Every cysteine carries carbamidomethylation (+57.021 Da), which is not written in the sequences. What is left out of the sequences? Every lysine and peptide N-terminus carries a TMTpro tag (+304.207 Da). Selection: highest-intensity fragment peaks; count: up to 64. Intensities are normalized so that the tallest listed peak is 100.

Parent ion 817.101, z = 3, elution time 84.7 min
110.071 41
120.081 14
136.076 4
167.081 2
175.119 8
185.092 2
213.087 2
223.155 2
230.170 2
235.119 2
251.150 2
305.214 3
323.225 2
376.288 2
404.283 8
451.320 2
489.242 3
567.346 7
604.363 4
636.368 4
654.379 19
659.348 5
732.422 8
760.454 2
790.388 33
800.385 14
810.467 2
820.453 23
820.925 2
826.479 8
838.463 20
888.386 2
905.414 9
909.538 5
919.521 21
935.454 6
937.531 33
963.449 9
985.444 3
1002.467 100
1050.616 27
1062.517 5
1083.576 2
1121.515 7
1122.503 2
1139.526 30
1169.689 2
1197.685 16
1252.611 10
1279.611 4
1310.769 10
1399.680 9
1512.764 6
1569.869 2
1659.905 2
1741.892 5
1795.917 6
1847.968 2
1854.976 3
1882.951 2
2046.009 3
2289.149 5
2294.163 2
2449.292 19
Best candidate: VYSPSVLFLHPDMGIGGAER, 0.99
Modified residues: only the fixed ones
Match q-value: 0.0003
Taxon: Rattus norvegicus
Residues the ladder does not order: P4-S5, G16-E19
Marked peaks: imm. H = 110.071 | imm. F = 120.081 | imm. Y = 136.076 | internal SP-H2O = 167.081 | y1 = 175.119 | internal SP = 185.092 | internal PD = 213.087 | internal LH-CO = 223.155 | internal HP = 235.119 | internal LH = 251.150 | intact tag = 305.214 | a1 = 376.288 | b1 = 404.283 | y5 = 489.242 | b2 = 567.346 | b3-H2O = 636.368 | b3 = 654.379 | y7 = 659.348 | y8 = 790.388 | a5 = 810.467 | b5-H2O = 820.453 | b5 = 838.463 | y9-NH3 = 888.386 | y9 = 905.414 | a6 = 909.538 | b6-H2O = 919.521 | b6 = 937.531 | y10-NH3 = 985.444 | y10 = 1002.467 | b7 = 1050.616 | y11-H2O = 1121.515 | y11-NH3 = 1122.503 | y11 = 1139.526 | a8 = 1169.689 | b8 = 1197.685 | y12 = 1252.611 | b9 = 1310.769 | y13 = 1399.680 | y14 = 1512.764 | b12 = 1659.905 | y17 = 1795.917 | b14 = 1847.968 | y18 = 1882.951 | y19 = 2046.009 | p = 2449.292

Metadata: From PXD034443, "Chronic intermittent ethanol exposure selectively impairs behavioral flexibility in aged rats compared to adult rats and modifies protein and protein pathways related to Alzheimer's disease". The sample was obtained from Rattus norvegicus. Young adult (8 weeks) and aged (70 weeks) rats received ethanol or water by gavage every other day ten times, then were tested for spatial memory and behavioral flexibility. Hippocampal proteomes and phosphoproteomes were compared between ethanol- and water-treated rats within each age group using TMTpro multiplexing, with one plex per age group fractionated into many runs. Sample conditions: material: hippocampus; time: aged (70 weeks old at start); tmt mix: ethanol gavage and water gavage rats; fraction: 13. Proteolytic enzyme: trypsin. The instrument was Q Exactive HF.